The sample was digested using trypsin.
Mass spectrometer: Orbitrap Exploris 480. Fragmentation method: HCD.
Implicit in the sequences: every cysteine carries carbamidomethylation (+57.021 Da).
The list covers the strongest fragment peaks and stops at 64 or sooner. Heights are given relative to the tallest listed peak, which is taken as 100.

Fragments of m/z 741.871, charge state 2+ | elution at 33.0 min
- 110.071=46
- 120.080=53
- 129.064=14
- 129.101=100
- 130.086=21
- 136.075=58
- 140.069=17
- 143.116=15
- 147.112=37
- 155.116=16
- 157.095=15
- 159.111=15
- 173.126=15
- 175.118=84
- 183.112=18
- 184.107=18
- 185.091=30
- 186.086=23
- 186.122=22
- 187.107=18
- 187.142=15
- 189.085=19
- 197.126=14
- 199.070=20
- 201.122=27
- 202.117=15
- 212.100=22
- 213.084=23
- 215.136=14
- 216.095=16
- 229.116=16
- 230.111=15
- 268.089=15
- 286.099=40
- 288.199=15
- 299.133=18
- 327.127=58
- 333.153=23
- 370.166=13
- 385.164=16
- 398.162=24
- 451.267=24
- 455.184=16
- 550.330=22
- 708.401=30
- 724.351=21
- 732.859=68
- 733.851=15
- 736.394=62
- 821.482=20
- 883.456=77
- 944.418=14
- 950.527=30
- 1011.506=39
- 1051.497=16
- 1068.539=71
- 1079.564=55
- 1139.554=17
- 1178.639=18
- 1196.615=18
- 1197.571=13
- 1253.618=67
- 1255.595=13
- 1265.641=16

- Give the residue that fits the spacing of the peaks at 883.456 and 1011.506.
  Spacing 128.050 -> glutamine (Q), residue mass 128.059.

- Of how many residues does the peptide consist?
  14 residues in total.

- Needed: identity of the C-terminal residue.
  R (arginine).

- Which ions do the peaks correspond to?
  175.118 = y1, 883.456 = y7, 1068.539 = y9, 732.859 = parent-H2O²⁺, 1253.618 = y12, 736.394 = y6, 136.075 = immonium Y, 327.127 = b4-NH3, 120.080 = immonium F, 1011.506 = y8, 201.122 = int(EV-CO), 451.267 = y3, 398.162 = b5-NH3, 333.153 = int(GQF), 213.084 = b2-NH3, 186.086 = int(GQ), 212.100 = b2-H2O, 550.330 = y4, 1196.615 = y11, 1139.554 = y10, 229.116 = int(EV), 455.184 = b6-NH3, 216.095 = int(TGG), 1051.497 = y9-NH3, 230.111 = b2, 202.117 = a2, 288.199 = y2, 129.064 = int(GA)

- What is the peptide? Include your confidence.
  QTGGAGQFGEVYLR (confidence 99%)

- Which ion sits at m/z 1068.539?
  You are looking at y9 at m/z 1068.539, which corresponds to the last 9 residues (GQFGEVYLR), charge 1+.

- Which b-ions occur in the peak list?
  b2.

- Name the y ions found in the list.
  y1, y2, y3, y4, y6, y7, y8, y9, y10, y11 and y12.